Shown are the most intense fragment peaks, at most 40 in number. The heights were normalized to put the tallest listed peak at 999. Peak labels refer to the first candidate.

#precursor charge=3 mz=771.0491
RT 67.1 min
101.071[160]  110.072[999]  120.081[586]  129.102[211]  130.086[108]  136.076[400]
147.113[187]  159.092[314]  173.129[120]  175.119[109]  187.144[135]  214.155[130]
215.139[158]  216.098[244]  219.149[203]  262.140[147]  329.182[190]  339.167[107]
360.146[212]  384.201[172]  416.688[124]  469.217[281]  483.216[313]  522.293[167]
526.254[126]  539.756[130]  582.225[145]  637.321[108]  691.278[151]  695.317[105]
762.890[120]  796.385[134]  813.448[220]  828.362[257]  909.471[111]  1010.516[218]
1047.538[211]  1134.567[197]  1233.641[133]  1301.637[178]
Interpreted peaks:
147.113,y1 +K
262.140,y2 +D
522.293,y4 +FL
637.321,y5 +D
1047.538,y9
1134.567,y10 +S
1233.641,y11 +V
384.201,b3 +FVH
828.362,b7
483.216,b8++ +H
539.756,b9++ +L
129.102,y1-H2O
130.086,y1-NH3
219.149,a2
526.254,internal PEALD
101.071,immonium Q
110.072,immonium H
120.081,immonium F
Candidate: FVHSDNQHLVSPEALDFLDK (firm)
Modifications: none; Calculated monoisotopic mass: 2310.1281 Da; Bonds covered: 10 of 19; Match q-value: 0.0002

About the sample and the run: Derived from Drosophila melanogaster. The enzyme used for digestion was trypsin. The instrument was Q Exactive, and the fragmentation method was HCD.